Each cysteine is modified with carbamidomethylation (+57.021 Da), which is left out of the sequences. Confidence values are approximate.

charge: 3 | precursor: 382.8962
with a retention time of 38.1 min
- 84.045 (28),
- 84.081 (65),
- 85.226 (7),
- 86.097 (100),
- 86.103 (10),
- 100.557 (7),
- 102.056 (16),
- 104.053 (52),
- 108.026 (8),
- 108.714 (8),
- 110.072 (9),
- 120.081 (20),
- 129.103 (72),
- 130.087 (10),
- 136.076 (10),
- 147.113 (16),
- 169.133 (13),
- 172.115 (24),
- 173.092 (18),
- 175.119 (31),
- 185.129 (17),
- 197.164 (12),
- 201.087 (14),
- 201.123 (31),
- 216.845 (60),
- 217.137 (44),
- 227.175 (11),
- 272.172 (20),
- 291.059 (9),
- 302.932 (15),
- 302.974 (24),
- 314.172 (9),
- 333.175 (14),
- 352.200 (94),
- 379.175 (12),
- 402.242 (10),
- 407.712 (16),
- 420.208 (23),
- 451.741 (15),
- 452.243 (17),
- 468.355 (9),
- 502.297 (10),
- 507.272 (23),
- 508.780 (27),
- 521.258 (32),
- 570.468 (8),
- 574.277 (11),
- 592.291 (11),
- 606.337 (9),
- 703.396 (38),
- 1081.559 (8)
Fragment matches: 147.113 is y1 +K, 333.175 is y3 +GE, 420.208 is y4 +S, 521.258 is y5 +T, 592.291 is y6 +A, 468.355 is b4, 129.103 is y1-H2O, 130.087 is y1-NH3, 574.277 is y6-H2O, 169.133 is b3-H2O++, 84.045 is immonium E-H2O, 84.081 is immonium K-NH3, 86.097 is immonium L/I, 102.056 is immonium E
Peptide: KLLLSATSGEK 0.99
Formula: C50H91N13O17
Mass error: +1.0 ppm
Share of listed intensity explained: 36%
Cleavages seen: 6 of 10
Organism: Homo sapiens
Precursor neutral mass: 1145.667 Da

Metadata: Sample: Homo sapiens. Conditions of this sample: strain: HEK293; material: cells; extract: FLAG immunoprecipitation. Enzyme used for proteolysis: trypsin. Fragmentation was carried out by HCD, with Q Exactive HF as the instrument.